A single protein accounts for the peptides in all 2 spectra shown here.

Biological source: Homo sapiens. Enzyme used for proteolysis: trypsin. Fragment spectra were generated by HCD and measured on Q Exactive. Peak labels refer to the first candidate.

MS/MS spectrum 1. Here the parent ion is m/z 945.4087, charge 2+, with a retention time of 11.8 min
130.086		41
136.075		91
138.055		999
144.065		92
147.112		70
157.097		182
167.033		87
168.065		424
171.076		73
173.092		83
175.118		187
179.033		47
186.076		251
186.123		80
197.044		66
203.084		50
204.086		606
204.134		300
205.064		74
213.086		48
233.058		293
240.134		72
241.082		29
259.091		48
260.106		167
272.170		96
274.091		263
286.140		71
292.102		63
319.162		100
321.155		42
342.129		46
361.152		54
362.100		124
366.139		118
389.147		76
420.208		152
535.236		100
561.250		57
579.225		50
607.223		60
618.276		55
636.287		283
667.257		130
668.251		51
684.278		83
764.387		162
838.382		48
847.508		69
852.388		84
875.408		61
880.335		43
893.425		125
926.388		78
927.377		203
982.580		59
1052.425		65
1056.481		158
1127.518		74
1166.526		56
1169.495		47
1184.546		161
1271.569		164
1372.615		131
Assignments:
147.112 y1 +K
204.134 y2 +G
319.162 y3 +D
420.208 y4 +T
535.236 y5 +D
636.287 y6 +T
893.425 y8 +EK
1056.481 y9 +Y
1127.518 y10 +A
1184.546 y11 +G
1271.569 y12 +S
1372.615 y13 +T
157.097 b2 +GV
260.106 b3 +C
389.147 b4 +E
130.086 y1-NH3
186.123 y2-H2O
618.276 y6-H2O
875.408 y8-H2O
1166.526 y11-H2O
361.152 a4
362.100 internal-CEE
136.075 imm. Y
Likeliest peptide: GVCEETSGAYEKTDTDGK, near certain

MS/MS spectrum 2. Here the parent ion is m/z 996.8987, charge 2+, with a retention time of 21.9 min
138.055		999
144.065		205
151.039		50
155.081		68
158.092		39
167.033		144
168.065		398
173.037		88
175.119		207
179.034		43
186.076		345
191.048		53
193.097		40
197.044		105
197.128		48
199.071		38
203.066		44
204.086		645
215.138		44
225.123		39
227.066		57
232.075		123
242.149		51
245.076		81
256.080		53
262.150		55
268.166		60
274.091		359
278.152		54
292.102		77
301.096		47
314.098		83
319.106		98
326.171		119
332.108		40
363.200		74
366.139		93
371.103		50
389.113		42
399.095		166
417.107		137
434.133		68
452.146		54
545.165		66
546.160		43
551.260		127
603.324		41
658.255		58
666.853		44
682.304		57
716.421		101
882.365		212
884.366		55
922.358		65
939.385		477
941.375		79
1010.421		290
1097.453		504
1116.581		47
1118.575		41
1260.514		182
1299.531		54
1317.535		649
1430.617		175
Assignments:
175.119 y1 +R
262.150 y2 +S
363.200 y3 +T
551.260 y5 +GM
682.304 y6 +M
882.365 y8 +PC
939.385 y9 +G
1010.421 y10 +A
1097.453 y11 +S
1260.514 y12 +Y
1317.535 y13 +G
1430.617 y14 +L
245.076 b2 +ED
332.108 b3 +S
158.092 y1-NH3
922.358 y9-NH3
1299.531 y13-H2O
227.066 b2-H2O
314.098 b3-H2O
417.107 b4-H2O
545.165 b5-H2O
658.255 b6-H2O
155.081 internal-GP
173.037 internal-SC-H2O
191.048 internal-SC
203.066 internal-DS
232.075 internal-CQ
242.149 internal-QL
301.096 internal-SCQ-H2O
319.106 internal-SCQ
434.133 internal-DSCQ
Likeliest peptide: EDSCQLGYSAGPCMGMTSR, near certain

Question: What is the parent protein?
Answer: Protein AMBP (AMBP, P02760).

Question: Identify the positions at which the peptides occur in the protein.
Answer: GVCEETSGAYEKTDTDGK (89-106), EDSCQLGYSAGPCMGMTSR (228-246).

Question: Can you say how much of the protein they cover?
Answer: Residues covered: 37; residues in the protein: 352; coverage: 11%.